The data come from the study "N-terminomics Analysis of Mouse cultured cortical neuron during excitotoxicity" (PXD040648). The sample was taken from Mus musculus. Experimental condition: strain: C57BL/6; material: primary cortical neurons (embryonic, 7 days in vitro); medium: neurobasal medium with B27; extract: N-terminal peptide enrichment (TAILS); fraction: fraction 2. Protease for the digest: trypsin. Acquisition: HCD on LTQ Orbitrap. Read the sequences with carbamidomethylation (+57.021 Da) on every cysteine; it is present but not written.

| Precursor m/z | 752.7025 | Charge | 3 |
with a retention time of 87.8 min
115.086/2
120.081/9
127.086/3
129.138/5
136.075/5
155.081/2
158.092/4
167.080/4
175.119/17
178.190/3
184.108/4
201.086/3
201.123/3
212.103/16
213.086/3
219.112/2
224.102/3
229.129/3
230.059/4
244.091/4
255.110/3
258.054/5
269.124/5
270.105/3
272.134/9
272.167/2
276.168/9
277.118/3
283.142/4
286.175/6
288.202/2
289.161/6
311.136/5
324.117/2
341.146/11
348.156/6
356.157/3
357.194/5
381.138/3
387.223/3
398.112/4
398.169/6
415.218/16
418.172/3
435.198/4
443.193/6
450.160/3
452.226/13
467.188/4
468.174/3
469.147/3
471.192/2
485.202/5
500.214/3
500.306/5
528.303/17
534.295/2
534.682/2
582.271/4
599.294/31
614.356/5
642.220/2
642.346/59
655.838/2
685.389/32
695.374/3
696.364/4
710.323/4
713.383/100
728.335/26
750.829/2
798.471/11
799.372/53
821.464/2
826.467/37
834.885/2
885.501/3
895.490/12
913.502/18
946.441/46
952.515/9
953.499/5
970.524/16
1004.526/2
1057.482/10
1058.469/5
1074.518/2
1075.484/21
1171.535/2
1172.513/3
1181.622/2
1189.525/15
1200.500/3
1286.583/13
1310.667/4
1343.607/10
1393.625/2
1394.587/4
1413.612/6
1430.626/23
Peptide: K(me)E(me)ELNAISGPNEFAEFYNR
P(correct): 65%
Other possibilities: KE(me)E(me)LNAISGPNEFAEFYNR 15%; K(me)EE(me)LNAISGPNEFAEFYNR 10%
Observed mass: 2255.086 Da
Fragment assignments for the first candidate:
713.383: b6
642.346: b5
799.372: y6
946.441: y7
826.467: b7
685.389: a6
599.294: y4
728.335: y5
1430.626: y12
1075.484: y8
913.502: b8
528.303: b4
175.119: y1
970.524: b9
415.218: b3
212.103: int. PN
1189.525: y9
1286.583: y10
452.226: y3
895.490: b8-H2O
798.471: a7
341.146: int. PNE
1343.607: y11
1057.482: y18^2+
272.134: y2-NH3
952.515: b9-H2O
120.081: imm F
348.156: int. EFA
286.175: b2
289.161: y2
1413.612: y12-NH3
398.169: int. GPNE
953.499: b9-NH3
357.194: b6^2+
500.306: a4
136.075: imm Y
1058.469: y8-NH3
269.124: int. GPN
710.323: y5-H2O
158.092: y1-NH3
435.198: y3-NH3
582.271: y4-NH3
1310.667: b12
244.091: int. NE
696.364: b6-NH3
184.108: int. PN-CO
695.374: b6-H2O
356.157: y5-NH3^2+
127.086: int. GP-CO
885.501: a8
387.223: a3
1172.513: y9-NH3
201.086: int. AE
201.123: int. IS
277.118: int. EF
1181.622: b11
655.838: b12^2+
1171.535: y9-H2O
534.295: b10^2+
155.081: int. GP
219.112: int. FA